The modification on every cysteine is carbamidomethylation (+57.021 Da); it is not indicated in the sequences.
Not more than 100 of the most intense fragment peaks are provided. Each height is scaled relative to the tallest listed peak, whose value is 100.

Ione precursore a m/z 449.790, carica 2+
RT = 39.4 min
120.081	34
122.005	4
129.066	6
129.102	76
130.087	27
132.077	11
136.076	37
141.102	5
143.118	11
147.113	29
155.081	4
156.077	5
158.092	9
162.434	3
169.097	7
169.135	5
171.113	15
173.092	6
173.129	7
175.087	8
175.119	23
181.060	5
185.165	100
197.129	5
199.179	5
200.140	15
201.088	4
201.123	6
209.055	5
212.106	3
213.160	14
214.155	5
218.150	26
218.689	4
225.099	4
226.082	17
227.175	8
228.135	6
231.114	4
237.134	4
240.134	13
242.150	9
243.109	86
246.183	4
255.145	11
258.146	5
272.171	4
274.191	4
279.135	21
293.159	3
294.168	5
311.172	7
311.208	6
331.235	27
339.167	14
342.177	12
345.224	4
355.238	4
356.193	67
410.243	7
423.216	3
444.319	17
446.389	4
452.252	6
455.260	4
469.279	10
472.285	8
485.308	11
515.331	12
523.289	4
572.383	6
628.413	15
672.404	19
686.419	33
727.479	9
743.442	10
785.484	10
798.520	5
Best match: LVNQLLAK
Match confidence: 99%
Modifications: none | Matched intensity: 45% | From protein: Chaperone protein HtpG (htpG, B4F1Q3) | Location: 618-625 | Residues whose order the peaks leave open: none
What each peak is:
y1: 147.113
y2: 218.150
y3: 331.235
y4: 444.319
y5: 572.383
y6: 686.419
y7: 785.484
b2: 213.160
b4: 455.260
y1-H2O: 129.102
y1-NH3: 130.087
y2-H2O: 200.140
y2-NH3: 201.123
a2: 185.165
int VNQ: 342.177
int NQL: 356.193
int NQLL: 469.279

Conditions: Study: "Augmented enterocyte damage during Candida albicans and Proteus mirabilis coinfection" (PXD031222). Organisms in this study: Candida albicans and Proteus mirabilis HI4320. Digestion: trypsin. Instrument used: Q Exactive HF.